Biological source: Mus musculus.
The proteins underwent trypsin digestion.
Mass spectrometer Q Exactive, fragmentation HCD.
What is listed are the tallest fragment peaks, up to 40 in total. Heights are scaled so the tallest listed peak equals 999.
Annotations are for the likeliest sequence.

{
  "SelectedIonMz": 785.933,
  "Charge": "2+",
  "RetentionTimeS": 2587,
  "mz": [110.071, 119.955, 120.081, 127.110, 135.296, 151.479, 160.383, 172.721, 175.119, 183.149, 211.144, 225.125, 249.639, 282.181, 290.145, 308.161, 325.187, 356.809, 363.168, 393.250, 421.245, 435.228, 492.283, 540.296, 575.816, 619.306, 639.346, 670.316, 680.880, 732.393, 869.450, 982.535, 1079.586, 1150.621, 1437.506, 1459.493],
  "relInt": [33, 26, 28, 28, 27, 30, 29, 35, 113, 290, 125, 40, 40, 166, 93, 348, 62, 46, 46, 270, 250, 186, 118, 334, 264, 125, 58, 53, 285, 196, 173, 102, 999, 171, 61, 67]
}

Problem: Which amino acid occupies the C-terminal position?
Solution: Arginine, written R.

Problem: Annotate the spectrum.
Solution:
175.119,y1+ +R
290.145,y2+ +D
619.306,y5+ +SLE
732.393,y6+ +L
869.450,y7+ +H
435.228,y7++
982.535,y8+ +L
1079.586,y9+ +P
540.296,y9++
1150.621,y10+ +A
575.816,y10++
680.880,y12++ +PI
308.161,b3+ +[Gln->pyro-Glu]-QVP
421.245,b4+ +I
492.283,b5+ +A
393.250,a4+
183.149,PI-CO internal
211.144,PI internal
282.181,PIA internal
110.071,immonium H

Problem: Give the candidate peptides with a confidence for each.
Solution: [Gln->pyro-Glu]-QVPIAPLHLSLEDR
Estimated confidence: very strong
Competing matches: none found

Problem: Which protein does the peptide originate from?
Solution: Myosin phosphatase Rho-interacting protein (Mprip, P97434), residues 652 to 665 (not unique: other genes encoding it, 2).